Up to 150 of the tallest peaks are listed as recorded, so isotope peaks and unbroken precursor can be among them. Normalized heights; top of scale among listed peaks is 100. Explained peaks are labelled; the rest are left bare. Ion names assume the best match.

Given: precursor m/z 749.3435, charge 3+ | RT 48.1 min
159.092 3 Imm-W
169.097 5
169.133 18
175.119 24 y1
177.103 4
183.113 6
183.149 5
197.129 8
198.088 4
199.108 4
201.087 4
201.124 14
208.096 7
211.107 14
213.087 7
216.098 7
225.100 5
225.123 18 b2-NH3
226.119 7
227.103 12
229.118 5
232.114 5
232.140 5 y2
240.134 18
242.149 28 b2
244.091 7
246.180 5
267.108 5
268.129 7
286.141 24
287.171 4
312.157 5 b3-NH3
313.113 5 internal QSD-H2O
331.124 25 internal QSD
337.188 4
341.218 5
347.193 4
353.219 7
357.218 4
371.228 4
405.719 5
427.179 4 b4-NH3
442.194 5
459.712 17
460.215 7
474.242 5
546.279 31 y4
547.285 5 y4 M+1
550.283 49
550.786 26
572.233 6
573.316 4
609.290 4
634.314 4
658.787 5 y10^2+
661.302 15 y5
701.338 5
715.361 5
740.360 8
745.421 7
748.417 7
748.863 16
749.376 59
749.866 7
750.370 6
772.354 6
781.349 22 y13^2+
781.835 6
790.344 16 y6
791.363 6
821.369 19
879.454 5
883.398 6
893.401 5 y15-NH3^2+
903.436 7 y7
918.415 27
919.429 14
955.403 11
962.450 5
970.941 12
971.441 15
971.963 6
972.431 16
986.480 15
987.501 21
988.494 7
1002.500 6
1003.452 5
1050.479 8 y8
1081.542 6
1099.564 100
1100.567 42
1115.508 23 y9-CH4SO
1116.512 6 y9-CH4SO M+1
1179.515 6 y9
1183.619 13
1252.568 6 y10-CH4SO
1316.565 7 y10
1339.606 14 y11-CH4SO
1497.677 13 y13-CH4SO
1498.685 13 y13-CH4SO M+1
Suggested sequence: LQSDQISASHEM(+15.99)LEDWQGR (0.99)
Mods: oxidation on M12
Chemical formula: C93H144N28O35S
Monoisotopic mass: 2245.0070 Da
Mass error: +0.8 ppm
Share of listed intensity explained: 27%
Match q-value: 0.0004
Source protein: Nucleoside phosphorylase domain-containing protein (DPMN_077983, A0A9D3YPN7)
Protein positions: 289-307
Organism: Dreissena polymorpha
Measured neutral mass: 2245.009 Da

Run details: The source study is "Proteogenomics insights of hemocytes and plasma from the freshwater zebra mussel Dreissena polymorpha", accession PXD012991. Species of origin: Dreissena polymorpha. The protease used was trypsin. Instrument = Q Exactive.